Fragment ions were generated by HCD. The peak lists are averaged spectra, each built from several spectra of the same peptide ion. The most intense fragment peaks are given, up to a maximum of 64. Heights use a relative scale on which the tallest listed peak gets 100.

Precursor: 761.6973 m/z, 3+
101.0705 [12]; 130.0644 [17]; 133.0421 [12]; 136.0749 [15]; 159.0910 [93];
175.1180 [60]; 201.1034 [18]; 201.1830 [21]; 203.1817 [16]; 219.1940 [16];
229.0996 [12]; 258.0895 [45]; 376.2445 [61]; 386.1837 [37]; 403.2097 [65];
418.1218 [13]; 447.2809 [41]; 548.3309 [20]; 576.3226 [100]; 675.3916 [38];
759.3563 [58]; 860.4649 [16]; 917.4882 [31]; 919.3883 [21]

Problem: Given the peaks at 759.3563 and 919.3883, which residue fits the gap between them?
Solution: The difference is 160.0320, which corresponds to cysteine (C) with carbamidomethylation, residue mass 160.0306.

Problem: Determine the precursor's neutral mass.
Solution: M = (m/z − 1.00728) × 3 = 2282.070 Da.

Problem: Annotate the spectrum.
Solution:
imm(Q): 101.0705
imm(C(cam)): 133.0421
imm(W): 159.0910
y1+: 175.1180
internal PM-CO: 201.1034
internal PM: 229.0996
internal C[+57.0215]P: 258.0895
b1+: 376.2445
y3-NH3+: 386.1837
y3+: 403.2097
internal C[+57.0215]PC[+57.0215]: 418.1218
b2+: 447.2809
a3+: 548.3309
b3+: 576.3226
b4+: 675.3916
y6+: 759.3563
b6+: 860.4649
b7+: 917.4882
y7+: 919.3883

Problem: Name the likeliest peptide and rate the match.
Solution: {"[+304.2054]-AAEVGQGFWNC[+57.0215]PC[+57.0215]VPMR": 0.99}

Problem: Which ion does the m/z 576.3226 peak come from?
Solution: At m/z 576.3226: b3+, corresponding to the first 3 residues (AAE), charge 1+.

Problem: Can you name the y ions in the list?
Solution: y1, y3, y6 and y7.

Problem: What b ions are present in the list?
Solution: b1, b2, b3, b4, b6 and b7.

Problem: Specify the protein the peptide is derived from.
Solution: Ferredoxin-thioredoxin reductase catalytic chain, chloroplastic (FTRC, Q9SJ89), residues 94 to 110.